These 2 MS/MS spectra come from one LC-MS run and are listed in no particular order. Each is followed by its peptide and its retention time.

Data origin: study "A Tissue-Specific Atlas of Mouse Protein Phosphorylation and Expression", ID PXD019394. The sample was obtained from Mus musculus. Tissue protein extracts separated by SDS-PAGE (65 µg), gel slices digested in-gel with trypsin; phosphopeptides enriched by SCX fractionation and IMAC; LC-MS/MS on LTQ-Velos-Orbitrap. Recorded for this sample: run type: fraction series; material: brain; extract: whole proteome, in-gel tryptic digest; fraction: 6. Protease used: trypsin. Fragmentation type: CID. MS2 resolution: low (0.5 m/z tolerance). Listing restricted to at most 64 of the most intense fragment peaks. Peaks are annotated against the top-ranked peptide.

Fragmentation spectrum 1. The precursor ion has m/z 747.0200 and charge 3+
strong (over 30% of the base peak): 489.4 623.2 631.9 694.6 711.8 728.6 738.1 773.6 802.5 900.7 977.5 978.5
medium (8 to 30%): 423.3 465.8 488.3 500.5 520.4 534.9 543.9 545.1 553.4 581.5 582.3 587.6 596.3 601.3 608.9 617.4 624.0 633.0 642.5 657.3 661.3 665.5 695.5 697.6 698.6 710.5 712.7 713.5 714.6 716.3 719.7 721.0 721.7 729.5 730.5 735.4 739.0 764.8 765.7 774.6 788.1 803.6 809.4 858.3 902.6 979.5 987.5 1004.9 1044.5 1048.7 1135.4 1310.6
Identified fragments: 581.5: y5, 694.6: y6 +L, 809.4: y7 +D, 977.5: y9 +PA, 489.4: y9++, 1048.7: y10 +A, 1135.4: y11 +S, 719.7: y13++ +QC(pam), 788.1: y14++ +H, 900.7: y16++ +PQ, 665.5: b5, 802.5: b6 +H, 465.8: b7++ +Q, 596.3: b9++ +C(pam)S, 631.9: b10++ +A, 716.3: b12++ +PA, 773.6: b13++ +D, 1004.9: b17++, 423.3: b3-NH3, 623.2: b10-H2O++, 695.5: y6 isotope, 803.6: b6 isotope, 978.5: y9 isotope
Proposed peptide: RPWPQHQC(pam)SAPADLGYEGR
Probability correct: 90%
Eluted at 37.0 min

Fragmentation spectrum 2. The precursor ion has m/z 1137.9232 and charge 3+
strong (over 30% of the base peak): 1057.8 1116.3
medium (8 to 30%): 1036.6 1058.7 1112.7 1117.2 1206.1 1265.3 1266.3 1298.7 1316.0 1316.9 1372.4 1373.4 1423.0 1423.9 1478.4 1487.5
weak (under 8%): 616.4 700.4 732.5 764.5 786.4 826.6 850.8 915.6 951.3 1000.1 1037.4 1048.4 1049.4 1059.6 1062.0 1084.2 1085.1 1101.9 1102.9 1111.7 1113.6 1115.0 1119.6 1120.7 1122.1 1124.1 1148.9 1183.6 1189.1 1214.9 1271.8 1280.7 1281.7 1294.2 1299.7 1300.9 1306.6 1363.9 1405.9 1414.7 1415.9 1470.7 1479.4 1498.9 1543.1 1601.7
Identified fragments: 616.4: y6, 826.6: y8 +PL, 1036.6: y10 +PL, 1057.8: y20++, 1214.9: y23++ +QAD, 1265.3: y24++ +T, 1316.0: y25++ +T, 1372.4: y26++ +L, 1423.0: y27++ +T, 1112.7: b10, 1183.6: b11 +A, 1298.7: b12 +D, 764.5: b7-H2O, 1280.7: b12-H2O, 1281.7: b12-NH3, 1206.1: y23-NH3++ or y23-H2O++, 1037.4: y10 isotope, 1113.6: b10 isotope
Proposed peptide: PLTQQTLTTQADPSTEERPPALPLPLPGGEEK
Probability correct: 99%
Eluted at 63.0 min